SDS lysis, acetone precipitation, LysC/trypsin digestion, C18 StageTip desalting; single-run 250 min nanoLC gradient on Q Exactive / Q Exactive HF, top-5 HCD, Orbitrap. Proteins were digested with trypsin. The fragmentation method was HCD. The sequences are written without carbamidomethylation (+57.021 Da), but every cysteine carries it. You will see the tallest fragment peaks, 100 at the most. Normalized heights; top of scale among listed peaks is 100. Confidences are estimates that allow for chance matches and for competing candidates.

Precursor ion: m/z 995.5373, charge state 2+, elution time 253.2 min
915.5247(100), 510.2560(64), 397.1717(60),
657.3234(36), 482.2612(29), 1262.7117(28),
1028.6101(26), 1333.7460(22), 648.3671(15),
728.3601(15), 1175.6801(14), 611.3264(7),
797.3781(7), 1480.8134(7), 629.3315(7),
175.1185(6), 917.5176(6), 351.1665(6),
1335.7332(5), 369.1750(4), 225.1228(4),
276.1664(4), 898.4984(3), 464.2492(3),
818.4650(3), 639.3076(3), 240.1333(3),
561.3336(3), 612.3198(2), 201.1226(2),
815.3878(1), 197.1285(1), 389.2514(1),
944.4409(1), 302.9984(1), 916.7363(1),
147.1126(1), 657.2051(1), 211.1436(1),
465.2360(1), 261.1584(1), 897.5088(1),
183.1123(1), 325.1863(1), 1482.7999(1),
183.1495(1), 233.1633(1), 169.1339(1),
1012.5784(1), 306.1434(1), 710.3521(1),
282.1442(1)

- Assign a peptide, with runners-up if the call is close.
  [Gln->pyro-Glu]-QLGDLFASFLPGISTALTR, probability 0.99

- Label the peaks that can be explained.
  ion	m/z
y1	175.1185
int(IS-H2O)	183.1123
int(LP-CO)	183.1495
a2	197.1285
int(IS)	201.1226
int(LP)	211.1436
b2	225.1228
int(LF-CO)	233.1633
int(LF)	261.1584
y2	276.1664
b3	282.1442
int(FAS)	306.1434
a4	369.1750
y3	389.2514
b4	397.1717
a5	482.2612
b5	510.2560
y5	561.3336
a6	629.3315
b6-H2O	639.3076
y6	648.3671
b6	657.3234
b7-H2O	710.3521
b7	728.3601
b8-H2O	797.3781
b8	815.3878
y8	818.4650
y9-H2O	897.5088
y9-NH3	898.4984
y9	915.5247
y10	1028.6101
y11	1175.6801
y12	1262.7117
y13	1333.7460
y14	1480.8134

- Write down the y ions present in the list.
  y1, y2, y3, y5, y6, y8, y9, y10, y11, y12, y13 and y14.